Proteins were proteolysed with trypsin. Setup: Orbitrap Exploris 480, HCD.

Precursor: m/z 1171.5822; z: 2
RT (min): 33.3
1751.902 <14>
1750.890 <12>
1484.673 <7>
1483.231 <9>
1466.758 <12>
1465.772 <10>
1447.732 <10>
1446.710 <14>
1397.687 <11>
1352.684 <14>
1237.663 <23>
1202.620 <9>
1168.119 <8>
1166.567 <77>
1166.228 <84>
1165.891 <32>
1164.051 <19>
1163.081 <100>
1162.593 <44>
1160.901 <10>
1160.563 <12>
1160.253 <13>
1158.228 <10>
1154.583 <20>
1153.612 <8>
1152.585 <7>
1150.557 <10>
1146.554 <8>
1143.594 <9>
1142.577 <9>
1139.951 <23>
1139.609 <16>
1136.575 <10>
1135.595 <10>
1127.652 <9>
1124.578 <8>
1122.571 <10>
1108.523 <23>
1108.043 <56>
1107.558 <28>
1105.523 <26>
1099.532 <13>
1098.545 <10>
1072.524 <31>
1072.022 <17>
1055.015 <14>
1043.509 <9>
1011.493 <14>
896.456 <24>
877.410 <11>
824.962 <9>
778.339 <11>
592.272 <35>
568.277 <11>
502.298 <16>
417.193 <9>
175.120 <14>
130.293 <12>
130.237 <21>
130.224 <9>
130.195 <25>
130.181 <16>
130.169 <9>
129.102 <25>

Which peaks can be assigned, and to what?
mz,ion
129.102,y1-H2O
568.277,y5
592.272,b6
778.339,b8
877.410,b9
896.456,y8
1011.493,y9
1043.509,y19²⁺
1055.015,b20²⁺
1072.022,y20²⁺
1072.524,y20²⁺ isotope
1098.545,b21²⁺
1105.523,b11
1107.558,y21²⁺
1124.578,y10
1162.593,prec-H2O²⁺
1163.081,prec-NH3²⁺
1237.663,y11
1352.684,y12
1446.710,b14
1447.732,y13-H2O
1465.772,y13
1750.890,y16
1751.902,y16 isotope

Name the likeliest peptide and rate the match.
KAGYGDGEVLDLIDRTAGYNSK
Certainty: 99%

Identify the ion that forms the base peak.
That peak, m/z 1163.081, is prec-NH3²⁺: the whole peptide after loss of ammonia.

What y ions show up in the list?
y5, y8, y9, y10, y11, y12, y13, y16, y19, y20 and y21.

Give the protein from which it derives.
Uncharacterized protein (Amuc_1274, B2URL4), residues 258 to 279; the same sequence is also encoded elsewhere (other genes: 1).